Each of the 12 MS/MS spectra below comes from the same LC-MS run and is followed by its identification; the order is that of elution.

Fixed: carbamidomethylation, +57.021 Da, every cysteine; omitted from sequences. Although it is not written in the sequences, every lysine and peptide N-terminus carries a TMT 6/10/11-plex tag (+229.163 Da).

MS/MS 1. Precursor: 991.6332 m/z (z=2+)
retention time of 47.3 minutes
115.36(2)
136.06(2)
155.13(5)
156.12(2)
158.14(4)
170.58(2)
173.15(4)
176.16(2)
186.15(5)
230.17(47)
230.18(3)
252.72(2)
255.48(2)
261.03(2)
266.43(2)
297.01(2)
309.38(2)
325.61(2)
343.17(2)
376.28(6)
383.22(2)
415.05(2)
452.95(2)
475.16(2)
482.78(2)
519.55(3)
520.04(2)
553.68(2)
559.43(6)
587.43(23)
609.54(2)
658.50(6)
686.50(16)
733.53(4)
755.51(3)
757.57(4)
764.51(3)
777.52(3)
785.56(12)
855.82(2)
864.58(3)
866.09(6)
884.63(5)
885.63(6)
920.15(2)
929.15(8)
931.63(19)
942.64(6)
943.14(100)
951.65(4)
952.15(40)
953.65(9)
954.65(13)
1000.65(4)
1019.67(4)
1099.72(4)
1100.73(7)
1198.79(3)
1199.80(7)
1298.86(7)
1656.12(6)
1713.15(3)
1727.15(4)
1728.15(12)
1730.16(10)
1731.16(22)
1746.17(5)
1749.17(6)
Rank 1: KVVVS[+79.9663]PTKK
Match probability: 0.99
Not ruled out: none close
Intensity explained: 33%
Backbone bonds with an ion: 7 of 8
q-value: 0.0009
Organism: Homo sapiens
Precursor neutral mass: 1981.252 Da
Stretches of unproven order: P6-T7
Ion assignments: y1 (376.28); y2 (733.53); y4 (931.63); b1 (587.43); b2 (686.50); b3 (785.56); b4 (884.63); y5-H3PO4 (1000.65); y6-H3PO4 (1099.72); y7-H3PO4 (1198.79); b5-H3PO4 (953.65); a1 (559.43); a2 (658.50); a3 (757.57); precursor-H3PO4++ (942.64); cleaved tag (230.17)

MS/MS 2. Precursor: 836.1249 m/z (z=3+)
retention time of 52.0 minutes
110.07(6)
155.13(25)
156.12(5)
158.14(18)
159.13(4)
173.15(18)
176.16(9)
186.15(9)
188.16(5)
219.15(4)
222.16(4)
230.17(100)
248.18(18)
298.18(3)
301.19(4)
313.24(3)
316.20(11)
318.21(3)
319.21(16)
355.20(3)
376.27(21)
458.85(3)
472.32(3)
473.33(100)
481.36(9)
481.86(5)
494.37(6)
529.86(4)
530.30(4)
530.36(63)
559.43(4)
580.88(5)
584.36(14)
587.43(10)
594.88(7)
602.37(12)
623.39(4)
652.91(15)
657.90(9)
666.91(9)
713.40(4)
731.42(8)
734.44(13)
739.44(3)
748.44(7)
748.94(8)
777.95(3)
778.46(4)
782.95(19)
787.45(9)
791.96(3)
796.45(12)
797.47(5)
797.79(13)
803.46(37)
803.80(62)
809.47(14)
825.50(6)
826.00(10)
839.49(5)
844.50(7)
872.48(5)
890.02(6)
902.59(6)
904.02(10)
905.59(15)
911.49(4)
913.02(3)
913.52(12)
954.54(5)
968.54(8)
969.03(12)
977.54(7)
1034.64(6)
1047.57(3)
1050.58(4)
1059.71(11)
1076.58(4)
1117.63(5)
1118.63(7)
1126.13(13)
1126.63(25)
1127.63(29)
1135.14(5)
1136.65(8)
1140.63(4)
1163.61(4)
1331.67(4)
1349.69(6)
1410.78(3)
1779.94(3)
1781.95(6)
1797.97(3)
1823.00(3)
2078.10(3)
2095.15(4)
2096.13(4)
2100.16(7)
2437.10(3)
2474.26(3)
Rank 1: KKDEGSYS[+79.9663]LEEPK
Match probability: 0.98
Not ruled out: none close
Intensity explained: 52%
Backbone bonds with an ion: 11 of 12
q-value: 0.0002
Organism: Homo sapiens
Precursor neutral mass: 2505.353 Da
Stretches of unproven order: K2-D3
Ion assignments: y1 (376.27); y2 (473.33); y3 (602.37); y4 (731.42); y5 (844.50); b1 (587.43); b3 (1059.71); b3++ (530.36); b4++ (594.88); b5++ (623.39); b6++ (666.91); b7++ (748.44); y3-H2O (584.36); y4-H2O (713.40); y6-H3PO4 (913.52); y7-H3PO4 (1076.58); y8-H3PO4 (1163.61); y10-H3PO4 (1349.69); y12-H3PO4++ (911.49); b6-H2O++ (657.90); b7-H2O++ (739.44); b8-H3PO4++ (782.95); b9-H3PO4++ (839.49); b10-H3PO4++ (904.02); b11-H3PO4++ (968.54); a1 (559.43); precursor-H3PO4+++ (803.46); cleaved tag (230.17); b7++ isotope (748.94); precursor-H3PO4+++ isotope (803.80)

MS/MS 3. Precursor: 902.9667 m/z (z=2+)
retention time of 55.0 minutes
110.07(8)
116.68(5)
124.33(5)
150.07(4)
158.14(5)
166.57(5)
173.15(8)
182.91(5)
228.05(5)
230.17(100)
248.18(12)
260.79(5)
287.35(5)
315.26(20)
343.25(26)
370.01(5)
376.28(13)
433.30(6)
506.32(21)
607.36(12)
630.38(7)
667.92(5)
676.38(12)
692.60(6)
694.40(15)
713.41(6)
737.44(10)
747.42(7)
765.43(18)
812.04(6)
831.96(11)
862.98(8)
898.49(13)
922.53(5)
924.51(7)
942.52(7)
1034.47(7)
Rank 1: LYTSAPNTS[+79.9663]QGK
Match probability: 0.90
Not ruled out: LYTSAPNT[+79.9663]SQGK 0.10
Intensity explained: 64%
Backbone bonds with an ion: 7 of 11
Organism: Homo sapiens
Precursor neutral mass: 1803.919 Da
Stretches of unproven order: P6-Q10
Ion assignments for the leading candidate: y1 (376.28); y2 (433.30); b1 (343.25); b2 (506.32); b3 (607.36); b4 (694.40); b5 (765.43); y4-H3PO4 (630.38); y7-H3PO4 (942.52); b4-H2O (676.38); b5-H2O (747.42); a1 (315.26); a5 (737.44); cleaved tag (230.17)

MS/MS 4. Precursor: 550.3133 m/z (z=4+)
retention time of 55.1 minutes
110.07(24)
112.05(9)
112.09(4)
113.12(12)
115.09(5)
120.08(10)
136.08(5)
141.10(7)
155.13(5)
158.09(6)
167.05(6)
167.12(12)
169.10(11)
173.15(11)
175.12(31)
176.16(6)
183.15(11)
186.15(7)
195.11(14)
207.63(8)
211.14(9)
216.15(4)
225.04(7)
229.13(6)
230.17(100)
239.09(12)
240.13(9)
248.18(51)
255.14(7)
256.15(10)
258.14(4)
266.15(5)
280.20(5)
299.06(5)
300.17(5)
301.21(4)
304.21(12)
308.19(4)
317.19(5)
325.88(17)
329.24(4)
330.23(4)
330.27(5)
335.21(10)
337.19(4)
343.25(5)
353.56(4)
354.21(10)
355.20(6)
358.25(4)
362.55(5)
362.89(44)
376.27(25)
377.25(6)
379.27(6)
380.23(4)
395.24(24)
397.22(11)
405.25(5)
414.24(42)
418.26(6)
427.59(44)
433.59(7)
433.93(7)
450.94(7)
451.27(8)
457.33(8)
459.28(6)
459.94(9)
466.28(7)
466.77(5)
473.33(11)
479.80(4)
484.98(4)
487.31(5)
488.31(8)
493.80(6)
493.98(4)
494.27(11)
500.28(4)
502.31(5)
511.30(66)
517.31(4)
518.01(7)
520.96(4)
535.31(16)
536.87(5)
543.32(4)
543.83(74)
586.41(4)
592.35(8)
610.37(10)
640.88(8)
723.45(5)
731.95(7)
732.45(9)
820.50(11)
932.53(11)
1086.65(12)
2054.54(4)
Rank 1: MRKET[+79.9663]PPPLVPPAAR
Match probability: 0.99
Not ruled out: none close
Intensity explained: 43%
Backbone bonds with an ion: 10 of 14
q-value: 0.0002
Organism: Homo sapiens
Precursor neutral mass: 2197.224 Da
Stretches of unproven order: M1-R2, K3-E4, T5-P6
Ion assignments: y1 (175.12); y3 (317.19); y4 (414.24); y4++ (207.63); y5 (511.30); y5++ (256.15); y6 (610.37); y7 (723.45); y8 (820.50); y9++ (459.28); b2 (517.31); b4++ (502.31); b4+++ (335.21); y1-NH3 (158.09); y2-NH3 (229.13); y3-NH3 (300.17); y4-NH3 (397.22); y5-NH3 (494.27); b2-NH3 (500.28); b4-NH3++ (493.80); b5-H3PO4 (1086.65); b5-H3PO4++ (543.83); b6-H3PO4++ (592.35); b7-H3PO4++ (640.88); internal PAA (240.13); internal PPA (266.15); internal PPL (308.19); internal PPAA (337.19); internal PPPL (405.25); imm. R-NH3 (112.09); cleaved tag (230.17)

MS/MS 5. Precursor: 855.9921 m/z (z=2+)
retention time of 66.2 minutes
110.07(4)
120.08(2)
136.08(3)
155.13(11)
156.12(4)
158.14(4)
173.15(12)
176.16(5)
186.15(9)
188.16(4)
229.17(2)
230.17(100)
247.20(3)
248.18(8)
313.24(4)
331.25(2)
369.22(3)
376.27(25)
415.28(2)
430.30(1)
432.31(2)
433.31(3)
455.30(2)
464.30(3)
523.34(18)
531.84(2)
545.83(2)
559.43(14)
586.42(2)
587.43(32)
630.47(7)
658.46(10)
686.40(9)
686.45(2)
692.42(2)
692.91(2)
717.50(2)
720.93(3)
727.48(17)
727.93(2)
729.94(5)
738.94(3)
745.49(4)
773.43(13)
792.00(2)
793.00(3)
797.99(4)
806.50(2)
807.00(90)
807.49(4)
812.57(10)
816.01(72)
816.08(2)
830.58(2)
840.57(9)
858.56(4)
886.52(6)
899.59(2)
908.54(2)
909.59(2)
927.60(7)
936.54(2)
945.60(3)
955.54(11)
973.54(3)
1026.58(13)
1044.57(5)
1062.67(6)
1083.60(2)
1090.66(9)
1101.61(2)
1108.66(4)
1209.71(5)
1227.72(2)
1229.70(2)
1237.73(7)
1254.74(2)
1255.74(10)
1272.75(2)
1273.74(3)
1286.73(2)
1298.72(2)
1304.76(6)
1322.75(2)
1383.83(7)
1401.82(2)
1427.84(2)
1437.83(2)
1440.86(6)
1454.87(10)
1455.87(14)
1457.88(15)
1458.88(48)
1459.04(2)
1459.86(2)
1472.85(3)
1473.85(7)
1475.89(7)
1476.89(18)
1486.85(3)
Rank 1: KAS[+79.9663]ISYFK
Match probability: 0.99
Not ruled out: none close
Intensity explained: 48%
Backbone bonds with an ion: 7 of 7
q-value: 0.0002
Organism: Homo sapiens
Precursor neutral mass: 1709.970 Da
Stretches of unproven order: none
Ion assignments: y1 (376.27); y2 (523.34); y3 (686.40); y4 (773.43); y5 (886.52); b1 (587.43); b2 (658.46); y6-H3PO4 (955.54); y7-H3PO4 (1026.58); b3-H3PO4 (727.48); b4-H3PO4 (840.57); b5-H3PO4 (927.60); b5-H3PO4++ (464.30); b6-H3PO4 (1090.66); b6-H3PO4++ (545.83); b7-H3PO4 (1237.73); a1 (559.43); a2 (630.47); precursor-H3PO4++ (807.00); imm. F (120.08); imm. Y (136.08); cleaved tag (230.17)

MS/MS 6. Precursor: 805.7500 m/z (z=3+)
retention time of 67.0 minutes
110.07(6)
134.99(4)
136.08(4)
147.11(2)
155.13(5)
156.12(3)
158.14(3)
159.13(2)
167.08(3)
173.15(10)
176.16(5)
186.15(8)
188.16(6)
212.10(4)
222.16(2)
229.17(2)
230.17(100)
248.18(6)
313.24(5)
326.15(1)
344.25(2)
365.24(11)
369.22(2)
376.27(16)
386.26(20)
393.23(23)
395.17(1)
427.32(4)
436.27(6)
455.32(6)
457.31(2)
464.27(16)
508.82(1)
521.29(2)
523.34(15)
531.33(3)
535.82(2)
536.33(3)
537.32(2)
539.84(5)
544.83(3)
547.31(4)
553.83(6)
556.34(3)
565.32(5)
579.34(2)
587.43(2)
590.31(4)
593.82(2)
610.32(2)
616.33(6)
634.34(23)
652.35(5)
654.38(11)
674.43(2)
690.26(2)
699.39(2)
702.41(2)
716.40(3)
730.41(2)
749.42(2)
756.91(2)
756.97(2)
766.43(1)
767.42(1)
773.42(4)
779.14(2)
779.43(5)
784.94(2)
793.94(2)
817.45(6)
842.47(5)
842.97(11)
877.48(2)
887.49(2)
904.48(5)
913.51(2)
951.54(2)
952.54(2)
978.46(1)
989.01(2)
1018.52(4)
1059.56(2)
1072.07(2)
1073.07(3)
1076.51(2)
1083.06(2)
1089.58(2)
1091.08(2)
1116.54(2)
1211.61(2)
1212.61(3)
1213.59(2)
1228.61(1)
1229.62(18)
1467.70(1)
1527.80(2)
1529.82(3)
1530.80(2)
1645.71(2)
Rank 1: YATS[+79.9663]PKPNNSYMFK
Match probability: 0.98
Not ruled out: none close
Intensity explained: 55%
Backbone bonds with an ion: 12 of 13
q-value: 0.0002
Organism: Homo sapiens
Precursor neutral mass: 2414.228 Da
Stretches of unproven order: P7-N8
Ion assignments: y1 (376.27); y2 (523.34); y3 (654.38); y4 (817.45); y5 (904.48); y6 (1018.52); y8 (1229.62); y9++ (793.94); y10++ (842.47); b1 (393.23); b2 (464.27); b3 (565.32); b6++ (593.82); y8-H2O (1211.61); y9-H2O++ (784.94); b3-H2O (547.31); b4-H3PO4 (634.34); b6-H3PO4++ (544.83); a1 (365.24); a2 (436.27); a3 (537.32); internal PNN (326.15); imm. Y (136.08); cleaved tag (230.17); y8-H2O isotope (1212.61)

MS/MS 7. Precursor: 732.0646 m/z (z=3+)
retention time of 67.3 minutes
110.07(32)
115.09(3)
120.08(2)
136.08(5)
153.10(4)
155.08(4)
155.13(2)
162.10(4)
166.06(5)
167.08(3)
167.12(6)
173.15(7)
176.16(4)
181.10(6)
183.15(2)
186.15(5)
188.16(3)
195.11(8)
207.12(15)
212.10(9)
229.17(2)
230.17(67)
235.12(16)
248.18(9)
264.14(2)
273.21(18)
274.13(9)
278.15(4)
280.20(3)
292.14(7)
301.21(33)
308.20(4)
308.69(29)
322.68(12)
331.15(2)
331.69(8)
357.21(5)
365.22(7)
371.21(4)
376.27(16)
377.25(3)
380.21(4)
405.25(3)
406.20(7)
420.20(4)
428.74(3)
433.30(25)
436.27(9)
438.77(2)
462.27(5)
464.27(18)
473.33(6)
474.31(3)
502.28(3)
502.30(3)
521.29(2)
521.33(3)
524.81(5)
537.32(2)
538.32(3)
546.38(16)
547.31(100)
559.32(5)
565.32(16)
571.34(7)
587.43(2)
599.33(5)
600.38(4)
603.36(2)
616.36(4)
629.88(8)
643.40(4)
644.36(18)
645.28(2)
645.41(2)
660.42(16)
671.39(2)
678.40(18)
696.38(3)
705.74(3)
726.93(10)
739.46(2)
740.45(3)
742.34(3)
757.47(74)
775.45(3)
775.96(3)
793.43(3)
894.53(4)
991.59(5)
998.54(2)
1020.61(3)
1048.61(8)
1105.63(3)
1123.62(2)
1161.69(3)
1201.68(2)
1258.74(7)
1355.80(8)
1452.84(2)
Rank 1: AYT[+79.9663]PPPPLGPHPNLGK
Match probability: 0.99
Not ruled out: none close
Intensity explained: 73%
Backbone bonds with an ion: 15 of 15
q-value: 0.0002
Organism: Homo sapiens
Precursor neutral mass: 2193.172 Da
Stretches of unproven order: none
Ion assignments: y1 (376.27); y2 (433.30); y3 (546.38); y4 (660.42); y5 (757.47); y6 (894.53); y7 (991.59); y8 (1048.61); y8++ (524.81); y9 (1161.69); y10 (1258.74); y10++ (629.88); y11 (1355.80); y11++ (678.40); y12 (1452.84); y12++ (726.93); y13++ (775.45); b1 (301.21); b2 (464.27); b3 (645.28); b4 (742.34); y4-NH3 (643.40); y5-NH3 (740.45); b3-H3PO4 (547.31); b4-H3PO4 (644.36); b9-H3PO4 (1105.63); a1 (273.21); a2 (436.27); internal GP (155.08); internal PP-CO (167.12); internal PP (195.11); internal PH-CO (207.12); internal PN (212.10); internal PH (235.12); internal GPH (292.14); internal PPL (308.20); internal PPLG (365.22); internal PPPL (405.25); internal PPPLG (462.27); internal PLGPH (502.28); internal PPPPL (502.30); internal PPPPLG (559.32); internal PPLGPH (599.33); imm. H (110.07); imm. Y (136.08); cleaved tag (230.17); y13++ isotope (775.96)

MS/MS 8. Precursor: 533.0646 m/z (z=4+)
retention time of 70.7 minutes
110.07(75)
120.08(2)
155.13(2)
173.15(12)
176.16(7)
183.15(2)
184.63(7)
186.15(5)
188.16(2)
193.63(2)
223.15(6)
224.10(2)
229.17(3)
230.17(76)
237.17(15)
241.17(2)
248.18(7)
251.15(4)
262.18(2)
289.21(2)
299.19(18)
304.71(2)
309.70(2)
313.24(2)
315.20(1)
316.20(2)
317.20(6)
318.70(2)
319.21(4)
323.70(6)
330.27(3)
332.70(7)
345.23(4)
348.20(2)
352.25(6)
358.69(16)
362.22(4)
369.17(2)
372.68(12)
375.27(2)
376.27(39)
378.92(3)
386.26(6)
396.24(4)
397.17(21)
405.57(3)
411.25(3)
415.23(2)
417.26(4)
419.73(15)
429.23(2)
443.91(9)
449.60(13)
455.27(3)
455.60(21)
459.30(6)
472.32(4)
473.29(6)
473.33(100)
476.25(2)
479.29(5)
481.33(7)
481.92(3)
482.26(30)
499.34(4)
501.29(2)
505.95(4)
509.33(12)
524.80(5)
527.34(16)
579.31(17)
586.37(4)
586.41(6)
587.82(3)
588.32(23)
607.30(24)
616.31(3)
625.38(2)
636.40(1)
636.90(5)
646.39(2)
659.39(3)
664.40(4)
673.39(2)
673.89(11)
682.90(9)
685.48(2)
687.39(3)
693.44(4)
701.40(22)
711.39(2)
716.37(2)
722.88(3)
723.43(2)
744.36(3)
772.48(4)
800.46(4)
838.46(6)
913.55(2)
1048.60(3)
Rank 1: S[+79.9663]PLHIKDDVLPK
Match probability: 0.99
Not ruled out: none close
Intensity explained: 64%
Backbone bonds with an ion: 10 of 11
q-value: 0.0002
Organism: Homo sapiens
Precursor neutral mass: 2128.229 Da
Stretches of unproven order: P2-L3
Ion assignments: y1 (376.27); y2 (473.33); y2++ (237.17); y3 (586.41); y4 (685.48); y7++ (636.90); y8++ (693.44); b1 (397.17); b3 (607.30); b4 (744.36); b4++ (372.68); b5++ (429.23); b6+++ (405.57); b7+++ (443.91); b8++ (722.88); b8+++ (482.26); b2-H3PO4 (396.24); b3-H3PO4 (509.33); b4-H3PO4 (646.39); b4-H3PO4++ (323.70); b8-H3PO4++ (673.89); b9-H3PO4++ (723.43); a1 (369.17); a3 (579.31); a4 (716.37); internal LH-CO (223.15); internal LH (251.15); internal PLH (348.20); internal KD (473.29); internal IKD (586.37); internal KDD (588.32); internal KDDV (687.39); internal IKDD (701.40); imm. H (110.07); cleaved tag (230.17)

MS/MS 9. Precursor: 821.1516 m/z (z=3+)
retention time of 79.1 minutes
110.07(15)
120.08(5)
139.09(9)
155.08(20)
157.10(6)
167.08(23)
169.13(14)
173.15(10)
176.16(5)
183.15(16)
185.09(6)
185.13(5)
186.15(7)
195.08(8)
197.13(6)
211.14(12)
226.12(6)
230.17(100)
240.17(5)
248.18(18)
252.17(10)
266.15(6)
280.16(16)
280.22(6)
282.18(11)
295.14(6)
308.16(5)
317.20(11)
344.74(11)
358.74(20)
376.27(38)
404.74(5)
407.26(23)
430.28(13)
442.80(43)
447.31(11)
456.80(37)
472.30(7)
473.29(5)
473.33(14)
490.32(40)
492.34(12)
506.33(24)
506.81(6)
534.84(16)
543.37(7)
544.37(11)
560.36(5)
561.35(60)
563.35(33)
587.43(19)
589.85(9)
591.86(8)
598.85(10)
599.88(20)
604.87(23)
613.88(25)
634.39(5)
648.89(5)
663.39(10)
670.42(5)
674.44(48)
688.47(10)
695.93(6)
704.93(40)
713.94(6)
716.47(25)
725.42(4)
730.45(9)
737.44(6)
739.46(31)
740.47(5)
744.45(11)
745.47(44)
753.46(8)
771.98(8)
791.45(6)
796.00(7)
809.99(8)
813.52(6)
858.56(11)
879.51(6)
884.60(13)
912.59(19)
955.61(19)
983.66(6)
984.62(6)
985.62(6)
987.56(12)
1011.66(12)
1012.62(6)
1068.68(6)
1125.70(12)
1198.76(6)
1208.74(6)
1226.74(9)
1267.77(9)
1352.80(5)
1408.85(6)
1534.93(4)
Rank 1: KEPVVGGTLS[+79.9663]PLALANK
Match probability: 0.99
Not ruled out: none close
Intensity explained: 61%
Backbone bonds with an ion: 16 of 16
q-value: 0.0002
Organism: Homo sapiens
Precursor neutral mass: 2460.433 Da
Stretches of unproven order: none
Ion assignments: y1 (376.27); y2 (490.32); y3 (561.35); y4 (674.44); y5 (745.47); y6 (858.56); y7 (955.61); b1 (587.43); b2 (716.47); b2++ (358.74); b3 (813.52); b3++ (407.26); b4 (912.59); b4++ (456.80); b5 (1011.66); b5++ (506.33); b6 (1068.68); b6++ (534.84); b7 (1125.70); b7++ (563.35); b8 (1226.74); b8++ (613.88); b9++ (670.42); y2-NH3 (473.29); y12-H3PO4 (1352.80); b8-H2O (1208.74); b8-H2O++ (604.87); b10-H3PO4 (1408.85); b10-H3PO4++ (704.93); b11-H3PO4++ (753.46); b12-H3PO4++ (809.99); a2 (688.47); a4 (884.60); a5 (983.66); a8 (1198.76); internal VG (157.10); internal PV-CO (169.13); internal PL-CO (183.15); internal LA (185.13); internal PV (197.13); internal PL (211.14); internal PLA (282.18); cleaved tag (230.17)

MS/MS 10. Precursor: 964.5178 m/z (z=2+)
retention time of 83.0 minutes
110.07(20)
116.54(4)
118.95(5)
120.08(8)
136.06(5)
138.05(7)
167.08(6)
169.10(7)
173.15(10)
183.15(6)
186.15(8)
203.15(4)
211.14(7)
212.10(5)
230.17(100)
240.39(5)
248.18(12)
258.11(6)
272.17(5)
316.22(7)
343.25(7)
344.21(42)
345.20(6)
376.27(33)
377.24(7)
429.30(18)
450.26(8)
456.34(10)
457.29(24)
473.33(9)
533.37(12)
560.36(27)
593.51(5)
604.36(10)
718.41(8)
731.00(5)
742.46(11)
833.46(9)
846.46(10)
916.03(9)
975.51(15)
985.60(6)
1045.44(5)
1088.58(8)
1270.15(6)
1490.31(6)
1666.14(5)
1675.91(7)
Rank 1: NLFNQELLS[+79.9663]PSK
Match probability: 0.98
Not ruled out: none close
Intensity explained: 56%
Backbone bonds with an ion: 9 of 11
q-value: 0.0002
Organism: Homo sapiens
Precursor neutral mass: 1927.021 Da
Stretches of unproven order: L8-S9, P10-S11
Ion assignments: y1 (376.27); y3 (560.36); b1 (344.21); b2 (457.29); b3 (604.36); b4 (718.41); b5 (846.46); b6 (975.51); b7 (1088.58); y5-H3PO4 (742.46); a1 (316.22); a2 (429.30); imm. F (120.08); cleaved tag (230.17)

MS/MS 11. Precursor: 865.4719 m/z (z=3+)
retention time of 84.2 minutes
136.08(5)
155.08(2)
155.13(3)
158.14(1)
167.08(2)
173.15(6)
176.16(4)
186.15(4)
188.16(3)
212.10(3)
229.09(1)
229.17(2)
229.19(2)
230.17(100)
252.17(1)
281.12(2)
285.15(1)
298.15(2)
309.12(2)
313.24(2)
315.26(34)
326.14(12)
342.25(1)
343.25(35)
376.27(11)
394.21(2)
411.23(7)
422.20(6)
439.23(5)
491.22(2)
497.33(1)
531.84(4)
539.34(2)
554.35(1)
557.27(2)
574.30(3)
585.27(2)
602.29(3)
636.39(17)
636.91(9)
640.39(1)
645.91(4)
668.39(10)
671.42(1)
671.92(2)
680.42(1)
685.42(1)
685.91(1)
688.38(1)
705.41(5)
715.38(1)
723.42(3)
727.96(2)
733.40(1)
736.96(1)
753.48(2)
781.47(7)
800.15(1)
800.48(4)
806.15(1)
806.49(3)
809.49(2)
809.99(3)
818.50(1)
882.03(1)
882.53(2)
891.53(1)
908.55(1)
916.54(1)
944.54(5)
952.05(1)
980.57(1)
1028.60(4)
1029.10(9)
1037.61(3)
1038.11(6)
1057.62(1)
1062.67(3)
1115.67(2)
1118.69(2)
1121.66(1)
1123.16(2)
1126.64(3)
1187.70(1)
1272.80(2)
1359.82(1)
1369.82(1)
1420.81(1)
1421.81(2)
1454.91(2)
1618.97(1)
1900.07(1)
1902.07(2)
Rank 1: IPGGNIYIS[+79.9663]PLKS[+79.9663]PYK
Match probability: 0.99
Not ruled out: none close
Intensity explained: 66%
Backbone bonds with an ion: 10 of 15
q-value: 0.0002
Organism: Homo sapiens
Precursor neutral mass: 2593.394 Da
Stretches of unproven order: P2-G3, S9-S13
Ion assignments: y1 (376.27); y2 (539.34); y3 (636.39); b1 (343.25); b3 (497.33); b4 (554.35); b5 (668.39); b6 (781.47); b7 (944.54); b8 (1057.62); y4-H3PO4 (705.41); y5-H3PO4 (1062.67); y5-H3PO4++ (531.84); y7-H3PO4 (1272.80); y7-H3PO4++ (636.91); b9-H3PO4 (1126.64); a1 (315.26); a5 (640.39); a6 (753.48); a7 (916.54); internal PGG (212.10); internal GGN (229.09); internal GNI (285.15); internal PGGN (326.14); internal PGGNI (439.23); internal IS[+79.9663]PL (491.22); internal PGGNIY (602.29); imm. Y (136.08); cleaved tag (230.17)

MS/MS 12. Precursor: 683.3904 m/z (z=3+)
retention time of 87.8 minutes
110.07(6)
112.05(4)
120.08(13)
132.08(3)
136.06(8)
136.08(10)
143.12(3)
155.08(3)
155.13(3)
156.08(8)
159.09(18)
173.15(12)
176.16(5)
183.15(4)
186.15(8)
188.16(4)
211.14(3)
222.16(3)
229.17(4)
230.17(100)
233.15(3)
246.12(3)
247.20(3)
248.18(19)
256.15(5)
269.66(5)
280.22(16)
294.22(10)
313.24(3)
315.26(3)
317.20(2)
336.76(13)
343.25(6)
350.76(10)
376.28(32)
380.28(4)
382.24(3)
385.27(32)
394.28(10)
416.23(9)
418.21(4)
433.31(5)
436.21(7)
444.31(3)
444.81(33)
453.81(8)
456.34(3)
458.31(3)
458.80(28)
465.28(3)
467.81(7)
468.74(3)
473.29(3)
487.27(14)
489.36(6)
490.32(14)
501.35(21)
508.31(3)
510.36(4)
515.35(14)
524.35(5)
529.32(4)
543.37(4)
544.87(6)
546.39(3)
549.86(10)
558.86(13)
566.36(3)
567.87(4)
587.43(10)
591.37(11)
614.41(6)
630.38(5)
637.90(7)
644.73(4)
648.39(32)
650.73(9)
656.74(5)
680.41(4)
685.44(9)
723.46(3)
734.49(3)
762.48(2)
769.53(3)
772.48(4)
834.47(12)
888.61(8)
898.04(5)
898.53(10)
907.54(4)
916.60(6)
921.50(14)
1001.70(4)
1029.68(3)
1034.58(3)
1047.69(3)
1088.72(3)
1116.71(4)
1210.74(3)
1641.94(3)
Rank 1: KLS[+79.9663]FLSWGTNK
Match probability: 0.98
Not ruled out: none close
Intensity explained: 47%
Backbone bonds with an ion: 9 of 10
Precursor neutral mass: 2047.149 Da
Stretches of unproven order: S3-F4
Ion assignments: y1 (376.28); y2 (490.32); y3 (591.37); y4 (648.39); y5 (834.47); y6 (921.50); y7 (1034.58); b1 (587.43); b1++ (294.22); b2++ (350.76); y2-NH3 (473.29); y4-H2O (630.38); b3-H3PO4 (769.53); b3-H3PO4++ (385.27); b4-H3PO4 (916.60); b4-H3PO4++ (458.80); b5-H3PO4 (1029.68); b5-H3PO4++ (515.35); b6-H3PO4 (1116.71); b6-H3PO4++ (558.86); b8-H3PO4++ (680.41); precursor-H3PO4+++ (650.73); imm. F (120.08); imm. W (159.09); cleaved tag (230.17)

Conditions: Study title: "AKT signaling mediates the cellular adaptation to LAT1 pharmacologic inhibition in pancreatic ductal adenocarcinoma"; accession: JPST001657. The sample material stems from Homo sapiens. The study asks how pancreatic cancer cells adapt to pharmacologic inhibition of the amino acid transporter LAT1. MIA PaCa-2 cells were treated with the LAT1 inhibitor JPH203, and a second experiment combined it with the AKT inhibitor MK-2206. Each experiment is one TMT-multiplexed set: the phosphoproteomics set was enriched by IMAC and run as several fractions, and the combination set was run as two runs. The proteins were cleaved with trypsin. Note that the instrument was Q Exactive.